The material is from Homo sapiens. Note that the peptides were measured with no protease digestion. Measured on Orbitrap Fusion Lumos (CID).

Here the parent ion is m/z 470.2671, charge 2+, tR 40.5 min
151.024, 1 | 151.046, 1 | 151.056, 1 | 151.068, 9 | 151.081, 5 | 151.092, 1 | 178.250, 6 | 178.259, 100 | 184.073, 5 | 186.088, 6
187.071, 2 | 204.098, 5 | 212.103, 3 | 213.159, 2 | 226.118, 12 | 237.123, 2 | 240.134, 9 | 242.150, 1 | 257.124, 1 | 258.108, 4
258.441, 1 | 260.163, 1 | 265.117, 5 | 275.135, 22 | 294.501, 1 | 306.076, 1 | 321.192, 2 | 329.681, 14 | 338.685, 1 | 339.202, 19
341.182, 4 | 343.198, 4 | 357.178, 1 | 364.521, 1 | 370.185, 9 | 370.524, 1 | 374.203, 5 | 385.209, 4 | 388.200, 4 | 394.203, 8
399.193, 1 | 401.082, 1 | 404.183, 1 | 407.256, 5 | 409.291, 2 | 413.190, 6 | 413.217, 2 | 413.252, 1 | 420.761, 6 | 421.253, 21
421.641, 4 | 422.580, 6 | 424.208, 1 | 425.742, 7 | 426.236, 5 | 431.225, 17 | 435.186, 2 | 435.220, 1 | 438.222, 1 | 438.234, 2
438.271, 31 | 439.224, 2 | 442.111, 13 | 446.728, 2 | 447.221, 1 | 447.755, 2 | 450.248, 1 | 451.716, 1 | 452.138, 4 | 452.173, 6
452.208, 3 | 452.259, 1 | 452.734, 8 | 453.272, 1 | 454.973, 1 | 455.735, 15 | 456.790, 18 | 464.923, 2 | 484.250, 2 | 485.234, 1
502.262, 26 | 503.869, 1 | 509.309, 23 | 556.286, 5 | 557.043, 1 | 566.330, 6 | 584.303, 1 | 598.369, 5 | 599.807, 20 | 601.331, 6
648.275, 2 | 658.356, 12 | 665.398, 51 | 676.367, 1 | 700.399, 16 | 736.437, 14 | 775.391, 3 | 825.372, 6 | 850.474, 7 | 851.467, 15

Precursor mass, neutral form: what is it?
The value is 938.520 Da, the product of (m/z − 1.00728) and 2.

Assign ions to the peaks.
{"186.088": "y2-H2O", "187.071": "y2-NH3", "204.098": "y2", "240.134": "b2", "257.124": "y3-H2O", "258.108": "y3-NH3", "275.135": "y3", "321.192": "b3-H2O", "339.202": "b3", "357.178": "y4-NH3", "374.203": "y4", "425.742": "b9 2+", "431.225": "y5", "438.271": "b4", "485.234": "y6-NH3", "502.262": "y6", "509.309": "b5", "566.330": "b6", "584.303": "y7-NH3", "601.331": "y7", "665.398": "b7", "700.399": "y8", "736.437": "b8", "850.474": "b9"}

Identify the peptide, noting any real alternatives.
(pyro)-QKVVAGVANA, probability 99%

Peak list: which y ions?
y2, y3, y4, y5, y6, y7 and y8.

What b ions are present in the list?
b2, b3, b4, b5, b6, b7, b8 and b9.

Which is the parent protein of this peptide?
Hemoglobin subunit delta (HBD, P02042), residues 132 to 141; the same sequence is also encoded elsewhere (other genes: 2).

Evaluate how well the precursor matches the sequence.
Calculation gives m/z 470.2665, hence an error of +1.2 ppm.